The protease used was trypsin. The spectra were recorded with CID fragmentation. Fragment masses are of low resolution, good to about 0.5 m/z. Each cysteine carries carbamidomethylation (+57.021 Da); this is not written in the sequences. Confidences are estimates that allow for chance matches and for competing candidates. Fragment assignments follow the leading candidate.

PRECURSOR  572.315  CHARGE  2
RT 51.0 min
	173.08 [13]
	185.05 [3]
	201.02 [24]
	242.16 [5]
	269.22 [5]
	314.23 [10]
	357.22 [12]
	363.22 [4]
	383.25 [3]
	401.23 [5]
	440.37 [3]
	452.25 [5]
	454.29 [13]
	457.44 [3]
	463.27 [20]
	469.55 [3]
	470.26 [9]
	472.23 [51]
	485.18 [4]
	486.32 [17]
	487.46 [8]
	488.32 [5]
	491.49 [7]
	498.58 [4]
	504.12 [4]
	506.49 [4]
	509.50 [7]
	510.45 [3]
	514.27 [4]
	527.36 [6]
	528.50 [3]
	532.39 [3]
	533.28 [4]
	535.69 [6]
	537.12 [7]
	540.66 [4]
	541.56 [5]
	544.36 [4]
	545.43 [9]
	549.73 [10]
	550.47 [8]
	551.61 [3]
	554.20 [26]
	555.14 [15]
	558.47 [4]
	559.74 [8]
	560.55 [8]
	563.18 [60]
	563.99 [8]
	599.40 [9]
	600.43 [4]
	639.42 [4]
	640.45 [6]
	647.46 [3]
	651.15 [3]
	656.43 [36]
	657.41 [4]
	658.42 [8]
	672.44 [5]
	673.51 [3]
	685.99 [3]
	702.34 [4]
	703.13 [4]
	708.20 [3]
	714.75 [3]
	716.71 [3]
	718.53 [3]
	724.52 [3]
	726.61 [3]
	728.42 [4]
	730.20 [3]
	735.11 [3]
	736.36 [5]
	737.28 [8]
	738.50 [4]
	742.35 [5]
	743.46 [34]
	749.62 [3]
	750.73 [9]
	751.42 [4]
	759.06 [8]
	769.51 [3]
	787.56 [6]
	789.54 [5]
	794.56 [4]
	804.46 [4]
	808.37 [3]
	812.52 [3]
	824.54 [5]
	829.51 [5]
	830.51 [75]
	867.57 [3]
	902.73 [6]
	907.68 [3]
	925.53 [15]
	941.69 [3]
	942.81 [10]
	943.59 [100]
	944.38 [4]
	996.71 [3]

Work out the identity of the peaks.
173.08 (a2), 314.23 (b3), 357.22 (y3), 383.25 (b4-H2O), 401.23 (b4), 463.27 (y9-H2O++), 470.26 (b5-H2O), 472.23 (y9++), 486.32 (y4), 527.36 (b6-H2O), 545.43 (b6), 563.18 (p-H2O++), 599.40 (y5), 600.43 (y5 isotope), 639.42 (y6-NH3), 640.45 (b7-H2O), 656.43 (y6), 657.41 (y6 isotope), 658.42 (b7), 743.46 (y7), 769.51 (b8-H2O), 787.56 (b8), 812.52 (y8-H2O), 830.51 (y8), 925.53 (y9-H2O), 943.59 (y9)

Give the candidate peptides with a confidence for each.
TVISSGLETAR(+10.01)
Reliability: almost certain, 99%

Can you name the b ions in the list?
b3, b4, b6, b7 and b8.

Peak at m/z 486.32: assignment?
Ion: y4. m/z: 486.32. Corresponds to the last 4 residues (ETAR), charge 1+.

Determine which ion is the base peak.
m/z 943.59: y9, the last 9 residues (ISSGLETAR), charge 1+.